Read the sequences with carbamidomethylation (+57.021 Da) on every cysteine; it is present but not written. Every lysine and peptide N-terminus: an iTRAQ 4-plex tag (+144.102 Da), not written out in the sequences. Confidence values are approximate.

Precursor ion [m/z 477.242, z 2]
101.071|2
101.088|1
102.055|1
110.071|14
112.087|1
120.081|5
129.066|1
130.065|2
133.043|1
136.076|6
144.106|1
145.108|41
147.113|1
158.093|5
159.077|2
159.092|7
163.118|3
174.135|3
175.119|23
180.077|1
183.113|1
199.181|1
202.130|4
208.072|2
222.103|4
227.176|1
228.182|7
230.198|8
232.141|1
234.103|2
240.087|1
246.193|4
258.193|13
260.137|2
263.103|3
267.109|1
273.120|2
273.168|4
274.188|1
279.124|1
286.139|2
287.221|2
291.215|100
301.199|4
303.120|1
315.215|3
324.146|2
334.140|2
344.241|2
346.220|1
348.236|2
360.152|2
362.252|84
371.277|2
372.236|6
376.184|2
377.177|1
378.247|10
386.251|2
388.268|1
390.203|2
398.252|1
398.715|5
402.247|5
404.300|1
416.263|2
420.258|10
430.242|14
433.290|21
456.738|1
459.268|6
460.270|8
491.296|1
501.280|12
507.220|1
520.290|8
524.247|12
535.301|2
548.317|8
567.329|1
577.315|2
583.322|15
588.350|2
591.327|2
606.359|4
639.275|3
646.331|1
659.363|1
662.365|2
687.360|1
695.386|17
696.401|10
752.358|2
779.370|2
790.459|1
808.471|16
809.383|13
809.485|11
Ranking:
1) GLDFSDR (90%)
Modifications: only the fixed ones; Molecular formula: C38[13C]3H64N11[15N]O14; Calculated monoisotopic mass: 952.4736 Da; Matched intensity: 21%; Bonds covered: 5 of 6; From protein: Dynactin subunit 2 (Dctn2, Q99KJ8); Species: Mus musculus; Precursor neutral mass: 952.469 Da; Residues the ladder does not order: S5-D6
Interpreted peaks: imm. R-NH3 (112.087), imm. F (120.081), whole tag (145.108), y1-NH3 (158.093), a1 (174.135), y1 (175.119), b1 (202.130), y2-NH3 (273.120), a2 (287.221), b2 (315.215), y3-NH3 (360.152), y3 (377.177), a3 (402.247), b3 (430.242), y4-NH3 (507.220), y4 (524.247), b4 (577.315), y5 (639.275), b5-H2O (646.331), y6 (752.358), b6 (779.370)

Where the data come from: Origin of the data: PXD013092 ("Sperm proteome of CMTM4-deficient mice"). Derived from Mus musculus. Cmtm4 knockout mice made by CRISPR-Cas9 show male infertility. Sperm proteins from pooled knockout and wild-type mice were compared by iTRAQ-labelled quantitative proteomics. Sample conditions: material: sperm; itraq mix: Cmtm4 knockout and wild type. Digested with trypsin. Instrument used: Q Exactive.